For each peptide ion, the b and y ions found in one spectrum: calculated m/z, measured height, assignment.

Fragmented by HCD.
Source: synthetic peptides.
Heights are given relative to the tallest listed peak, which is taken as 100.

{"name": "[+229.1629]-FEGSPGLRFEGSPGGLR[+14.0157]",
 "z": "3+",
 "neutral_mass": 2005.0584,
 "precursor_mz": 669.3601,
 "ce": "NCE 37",
 "peaks": {"189.135": [100, "y1"], "257.161": [12, "y5^2"], "302.219": [3, "y2"], "359.240": [2, "y3"], "377.239": [36, "b1"], "393.709": [1, "y8^2"], "416.262": [8, "y4"], "506.281": [35, "b2"], "513.314": [31, "y5"], "537.301": [31, "b8^2"], "545.294": [5, "y10^2"], "563.303": [23, "b3"], "600.346": [8, "y6"], "601.836": [3, "y11^2"], "610.835": [4, "b9^2"], "630.346": [3, "y12^2"], "650.335": [100, "b4"], "657.368": [54, "y7"], "675.356": [16, "b10^2"], "678.873": [18, "y13^2"], "703.867": [8, "b11^2"], "722.389": [2, "y14^2"], "747.383": [3, "b12^2"], "747.387": [45, "b5"], "750.900": [33, "y15^2"], "786.410": [21, "y8"], "804.409": [49, "b6"], "815.421": [16, "y16^2"], "824.420": [9, "b14^2"], "852.931": [45, "b15^2"], "909.473": [23, "b16^2"], "917.493": [27, "b7"], "933.479": [27, "y9"], "1647.833": [2, "b14"]}}

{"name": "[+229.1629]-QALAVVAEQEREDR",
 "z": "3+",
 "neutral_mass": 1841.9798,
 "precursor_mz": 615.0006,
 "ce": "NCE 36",
 "peaks": {"175.119": [77, "y1"], "288.148": [24, "y4^2"], "290.146": [44, "y2"], "352.670": [2, "y5^2"], "358.229": [24, "b1"], "416.699": [23, "y6^2"], "419.188": [10, "y3"], "429.266": [24, "b2"], "481.220": [2, "y7^2"], "516.739": [6, "y8^2"], "542.350": [30, "b3"], "566.273": [5, "y9^2"], "575.290": [1, "y4"], "613.387": [98, "b4"], "615.807": [6, "y10^2"], "651.326": [11, "y11^2"], "707.868": [16, "y12^2"], "712.456": [76, "b5"], "712.907": [14, "b11^2"], "743.386": [34, "y13^2"], "777.428": [37, "b12^2"], "811.524": [19, "b6"], "834.941": [100, "b13^2"], "882.561": [10, "b7"], "961.433": [2, "y7"], "1011.604": [9, "b8"], "1032.470": [4, "y8"], "1131.539": [4, "y9"], "1268.705": [3, "b10"], "1301.644": [2, "y11"]}}

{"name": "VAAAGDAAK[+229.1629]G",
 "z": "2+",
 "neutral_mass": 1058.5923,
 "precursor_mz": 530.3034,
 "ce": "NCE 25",
 "peaks": {"171.113": [23, "b2"], "242.150": [48, "b3"], "313.187": [30, "b4"], "370.208": [12, "b5"], "409.732": [19, "y7^2"], "433.297": [46, "y2"], "445.251": [59, "y8^2"], "480.769": [16, "y9^2"], "485.235": [16, "b6"], "492.787": [62, "b9^2"], "504.334": [63, "y3"], "556.273": [20, "b7"], "575.371": [39, "y4"], "627.310": [12, "b8"], "690.398": [28, "y5"], "747.420": [100, "y6"], "818.457": [59, "y7"], "889.494": [22, "y8"]}}

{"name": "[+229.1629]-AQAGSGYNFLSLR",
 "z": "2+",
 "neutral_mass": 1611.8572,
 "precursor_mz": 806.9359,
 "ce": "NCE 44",
 "peaks": {"175.119": [100, "y1"], "288.203": [16, "y2"], "301.207": [99, "b1"], "429.266": [83, "b2"], "488.319": [13, "y4"], "500.303": [31, "b3"], "557.324": [25, "b4"], "635.388": [17, "y5"], "644.357": [25, "b5"], "701.378": [75, "b6"], "749.430": [10, "y6"], "864.441": [40, "b7"], "912.494": [5, "y7"], "969.515": [10, "y8"], "978.484": [66, "b8"], "1056.547": [3, "y9"], "1113.569": [17, "y10"], "1125.553": [15, "b9"], "1184.606": [21, "y11"], "1312.664": [10, "y12"]}}

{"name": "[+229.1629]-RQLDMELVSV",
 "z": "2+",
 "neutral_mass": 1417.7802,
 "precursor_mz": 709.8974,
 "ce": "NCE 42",
 "peaks": {"118.086": [7, "y1"], "205.118": [21, "y2"], "386.271": [6, "b1"], "437.244": [14, "b5^2"], "501.766": [100, "b6^2"], "514.330": [2, "b2"], "558.308": [22, "b7^2"], "607.842": [5, "b8^2"], "627.414": [2, "b3"], "651.358": [1, "b9^2"], "742.441": [24, "b4"], "873.481": [6, "b5"], "1002.524": [36, "b6"], "1115.608": [8, "b7"], "1214.677": [1, "b8"]}}

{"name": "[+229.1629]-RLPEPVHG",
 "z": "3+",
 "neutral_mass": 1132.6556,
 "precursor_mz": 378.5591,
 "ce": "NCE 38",
 "peaks": {"193.639": [9, "b1^2"], "213.098": [27, "y2"], "250.181": [4, "b2^2"], "298.708": [7, "b3^2"], "312.167": [2, "y3"], "363.229": [49, "b4^2"], "386.271": [5, "b1"], "409.219": [3, "y4"], "411.755": [100, "b5^2"], "461.290": [12, "b6^2"], "499.355": [1, "b2"], "725.451": [9, "b4"], "822.503": [1, "b5"]}}

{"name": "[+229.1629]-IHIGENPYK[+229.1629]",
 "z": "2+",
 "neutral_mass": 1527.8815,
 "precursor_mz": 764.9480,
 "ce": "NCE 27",
 "peaks": {"343.254": [90, "b1"], "376.276": [51, "y1"], "480.313": [69, "b2"], "593.397": [79, "b3"], "593.825": [98, "y8^2"], "636.392": [72, "y3"], "750.435": [53, "y4"], "779.461": [36, "b5"], "879.477": [10, "y5"], "893.504": [39, "b6"], "936.499": [100, "y6"], "1049.583": [36, "y7"], "1153.620": [9, "b8"], "1186.642": [53, "y8"]}}

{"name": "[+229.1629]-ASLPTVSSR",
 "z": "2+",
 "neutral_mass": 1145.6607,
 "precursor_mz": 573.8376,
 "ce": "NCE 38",
 "peaks": {"175.119": [65, "y1"], "262.151": [10, "y2"], "301.207": [46, "b1"], "349.183": [12, "y3"], "388.239": [63, "b2"], "448.251": [7, "y4"], "501.323": [100, "b3"], "549.299": [4, "y5"], "598.376": [4, "b4"], "646.352": [63, "y6"], "699.424": [59, "b5"], "759.436": [13, "y7"], "798.492": [21, "b6"], "846.468": [41, "y8"], "885.524": [12, "b7"]}}